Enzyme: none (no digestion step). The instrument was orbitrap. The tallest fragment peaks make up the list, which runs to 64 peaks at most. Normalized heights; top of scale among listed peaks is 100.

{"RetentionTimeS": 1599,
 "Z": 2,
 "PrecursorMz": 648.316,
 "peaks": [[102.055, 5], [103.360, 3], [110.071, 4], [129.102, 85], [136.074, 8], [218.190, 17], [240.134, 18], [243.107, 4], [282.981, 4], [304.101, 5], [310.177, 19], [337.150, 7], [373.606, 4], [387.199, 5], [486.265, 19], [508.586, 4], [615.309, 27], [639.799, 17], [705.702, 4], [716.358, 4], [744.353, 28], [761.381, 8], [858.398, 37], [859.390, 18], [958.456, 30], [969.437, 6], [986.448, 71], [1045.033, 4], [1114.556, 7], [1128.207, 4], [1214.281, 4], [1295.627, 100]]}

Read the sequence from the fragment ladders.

The 2+ precursor at m/z 648.316 corresponds to a neutral mass of 1294.617 Da.

b ladder as read from the N-terminus, with a proton (1.007) as the base:
b ion 387.199: +386.192 = a gap of unknown composition
b ion 486.265: +99.066 = V
b ion 615.309: +129.044 = E
b ion 744.353: +129.044 = E
b ion 858.398: +114.045 = N
b ion 986.448: +128.050 = Q
b ion 1114.556: +128.108 = K
What remains between the final b ion and the whole peptide (MH+, less water)? 163.06 = Y

Sequence with mass gaps: [386.192 Da]VEENQKY.

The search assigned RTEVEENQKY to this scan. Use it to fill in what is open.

386.192 Da is RTE, whose residues add up to 386.191.
Whole peptide: calculated 1294.615 Da, measured 1294.617.

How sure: 0.99
Marked peaks: 310.18 (y_2+), 387.20 (b_3+), 486.27 (b_4+), 615.31 (b_5+), 744.35 (b_6+), 858.40 (b_7+), 986.45 (b_8+), 1114.56 (b_9+), 969.44 (b_8-NH3+), 716.36 (a_6+), 958.46 (a_8+), 639.80 (prec-NH3++), 1295.63 (prec+), 243.11 (internal-NQ), 102.06 (imm. E), 136.07 (imm. Y)